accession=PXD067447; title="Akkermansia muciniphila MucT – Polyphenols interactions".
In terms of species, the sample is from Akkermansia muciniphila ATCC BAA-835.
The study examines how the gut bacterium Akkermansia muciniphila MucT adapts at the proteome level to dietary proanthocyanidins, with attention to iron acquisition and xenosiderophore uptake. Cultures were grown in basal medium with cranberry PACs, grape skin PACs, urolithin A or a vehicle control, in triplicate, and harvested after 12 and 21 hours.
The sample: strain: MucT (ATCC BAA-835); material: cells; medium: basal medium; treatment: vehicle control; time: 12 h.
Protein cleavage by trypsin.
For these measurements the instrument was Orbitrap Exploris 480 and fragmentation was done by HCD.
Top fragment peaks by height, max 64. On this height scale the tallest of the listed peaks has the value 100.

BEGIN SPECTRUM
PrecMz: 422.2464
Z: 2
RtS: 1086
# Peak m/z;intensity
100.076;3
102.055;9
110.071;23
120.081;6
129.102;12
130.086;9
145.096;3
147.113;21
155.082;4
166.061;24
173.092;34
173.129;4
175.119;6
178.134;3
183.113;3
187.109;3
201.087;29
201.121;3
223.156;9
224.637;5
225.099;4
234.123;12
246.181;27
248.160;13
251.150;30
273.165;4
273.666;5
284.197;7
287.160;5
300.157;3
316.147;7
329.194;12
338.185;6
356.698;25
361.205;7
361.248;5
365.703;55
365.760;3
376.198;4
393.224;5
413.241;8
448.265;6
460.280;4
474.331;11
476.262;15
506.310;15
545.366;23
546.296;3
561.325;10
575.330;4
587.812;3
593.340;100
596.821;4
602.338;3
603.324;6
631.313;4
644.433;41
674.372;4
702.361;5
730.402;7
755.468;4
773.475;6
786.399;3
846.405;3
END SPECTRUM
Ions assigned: 175.119 [y1+], 393.224 [y3+], 506.310 [y4+], 593.340 [y5+], 730.402 [y6+], 365.703 [y6++], 251.150 [b2+], 338.185 [b3+], 376.198 [y3-NH3+], 575.330 [y5-H2O+], 356.698 [y6-H2O++], 223.156 [a2+], 413.241 [p-H2O++], 173.129 [SL-CO internal], 183.113 [SL-H2O internal], 201.121 [SL internal], 225.099 [HS internal], 110.071 [immonium H], 120.081 [immonium F]
Interpretation: IHSLFAR
Estimated confidence: 0.99
PTMs: none
Theoretical neutral mass: 842.4763 Da
Precursor error: +2.3 ppm
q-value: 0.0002
Protein match: LL-diaminopimelate aminotransferase (Amuc_1185, B2URC5)
Precursor neutral mass: 842.478 Da
Residues whose order the peaks leave open: F5-A6
Another precursor seems to contribute: ATRFPETVDVK, 3+, precursor 421.56. Ions: 147.113 [y1+], 173.092 [b2+], 246.181 [y2+], 329.194 [b3+], 361.205 [y3+], 460.280 [y4+], 476.262 [b4+], 561.325 [y5+], 702.361 [b6+]